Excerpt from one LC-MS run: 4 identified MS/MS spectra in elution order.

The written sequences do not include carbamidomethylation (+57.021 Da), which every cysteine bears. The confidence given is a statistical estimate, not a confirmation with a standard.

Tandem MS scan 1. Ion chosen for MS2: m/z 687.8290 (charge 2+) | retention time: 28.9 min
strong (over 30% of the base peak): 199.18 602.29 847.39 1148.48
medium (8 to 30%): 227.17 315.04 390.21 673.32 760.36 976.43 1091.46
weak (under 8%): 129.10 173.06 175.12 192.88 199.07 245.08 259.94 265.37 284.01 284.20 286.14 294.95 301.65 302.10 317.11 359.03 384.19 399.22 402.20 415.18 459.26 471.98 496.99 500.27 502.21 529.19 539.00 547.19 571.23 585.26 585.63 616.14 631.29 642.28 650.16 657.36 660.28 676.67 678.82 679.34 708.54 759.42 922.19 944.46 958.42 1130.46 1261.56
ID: LIGDESSAPDSQR 0.99
Explained intensity: 87%
Organism: Homo sapiens
Order not fixed by the main ion series: P9-D10, S11-Q12
Marked peaks:
int. GD: 173.06
y1: 175.12
a2: 199.18
b2: 227.17
int. DE: 245.08
b3: 284.20
int. IGD: 286.14
int. GDE: 302.10
y3: 390.21
b4: 399.22
int. IGDE: 415.18
y5-NH3: 585.26
y5: 602.29
y12 2+: 631.29
y6: 673.32
parent-H2O 2+: 678.82
y7: 760.36
y8: 847.39
y9-H2O: 958.42
y9: 976.43
y10: 1091.46
y11-H2O: 1130.46
y11: 1148.48
y12: 1261.56

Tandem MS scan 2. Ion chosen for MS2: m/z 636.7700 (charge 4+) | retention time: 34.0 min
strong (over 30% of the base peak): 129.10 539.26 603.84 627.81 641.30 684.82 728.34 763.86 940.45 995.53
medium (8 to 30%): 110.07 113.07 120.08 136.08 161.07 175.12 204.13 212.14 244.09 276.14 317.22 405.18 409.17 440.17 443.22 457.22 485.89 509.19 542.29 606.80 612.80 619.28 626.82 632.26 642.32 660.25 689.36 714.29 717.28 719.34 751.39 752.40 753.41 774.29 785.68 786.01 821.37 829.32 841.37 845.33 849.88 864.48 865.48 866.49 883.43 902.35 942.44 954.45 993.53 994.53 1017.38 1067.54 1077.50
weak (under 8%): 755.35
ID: (ac)-M(ox)GGHGYGGAGDASSGFHGGHFVHMR 0.99
Explained intensity: 48%
Organism: Homo sapiens
Order not fixed by the main ion series: G2-A9, G19-H20, H23-M24
Marked peaks:
imm. H: 110.07
imm. F: 120.08
imm. Y: 136.08
y1: 175.12
int. AGD: 244.09
y3: 443.22
y13 3+: 485.89
y9 2+: 539.26
y4: 542.29
y10 2+: 612.80
parent-H2O 4+: 632.26
y11 2+: 641.30
y12 2+: 684.82
y5: 689.36
y13-H2O 2+: 719.34
y13 2+: 728.34
y14-NH3 2+: 755.35
y14 2+: 763.86
y24 3+: 785.68
y24 3+ 13C: 786.01
y15 2+: 821.37
y16-NH3 2+: 841.37
y16 2+: 849.88
y7: 883.43
y8: 940.45
y9: 1077.50

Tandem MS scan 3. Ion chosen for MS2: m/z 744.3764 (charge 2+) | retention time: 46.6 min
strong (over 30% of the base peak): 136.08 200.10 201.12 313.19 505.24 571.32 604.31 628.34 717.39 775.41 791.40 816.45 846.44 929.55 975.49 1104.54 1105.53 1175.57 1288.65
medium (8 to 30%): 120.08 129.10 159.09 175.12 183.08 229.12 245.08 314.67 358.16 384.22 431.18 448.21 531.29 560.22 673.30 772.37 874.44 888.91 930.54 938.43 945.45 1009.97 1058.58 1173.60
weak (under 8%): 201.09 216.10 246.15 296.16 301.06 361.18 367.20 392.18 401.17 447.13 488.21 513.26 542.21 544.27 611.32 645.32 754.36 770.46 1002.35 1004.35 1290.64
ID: AQLAEEAGFPEVAR 0.98
Explained intensity: 47%
Organism: Homo sapiens
Order not fixed by the main ion series: A1-Q2, G8-F9, P10-V12
Marked peaks:
imm. F: 120.08
y1: 175.12
b2-NH3: 183.08
b2: 200.10
int. AE: 201.09
int. EV-CO: 201.12
int. EV: 229.12
y2: 246.15
b3-NH3: 296.16
b3: 313.19
b4-NH3: 367.20
b4: 384.22
int. AEEA: 401.17
y5: 571.32
y7: 775.41
y8: 846.44
y9: 975.49
y10: 1104.54
y11: 1175.57
y12: 1288.65

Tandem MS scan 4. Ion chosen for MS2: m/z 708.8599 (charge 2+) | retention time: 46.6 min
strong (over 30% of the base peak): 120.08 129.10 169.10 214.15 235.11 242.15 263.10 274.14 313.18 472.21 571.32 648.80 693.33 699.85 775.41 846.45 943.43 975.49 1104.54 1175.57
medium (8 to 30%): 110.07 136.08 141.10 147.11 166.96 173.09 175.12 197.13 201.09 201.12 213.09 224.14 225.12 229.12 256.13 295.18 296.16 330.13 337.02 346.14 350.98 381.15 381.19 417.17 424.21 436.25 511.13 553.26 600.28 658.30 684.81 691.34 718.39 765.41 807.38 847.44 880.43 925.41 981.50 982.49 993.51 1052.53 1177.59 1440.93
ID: QLAEEAGFPEVAR 0.99
Explained intensity: 53%
Organism: Homo sapiens
Order not fixed by the main ion series: Q1-L2, P9-A12
Marked peaks:
imm. F: 120.08
int. AE-CO: 173.09
y1: 175.12
int. AE: 201.09
int. EV-CO: 201.12
a2: 214.15
b2-H2O: 224.14
b2-NH3: 225.12
int. EV: 229.12
b2: 242.15
b3-H2O: 295.18
b3-NH3: 296.16
b3: 313.18
b4-H2O: 424.21
b5-H2O: 553.26
y5: 571.32
parent-H2O 2+: 699.85
y6: 718.39
y7: 775.41
y8: 846.45
y9: 975.49
y10: 1104.54
y11: 1175.57

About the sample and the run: organism=Homo sapiens. The experiment used HCD for fragmentation.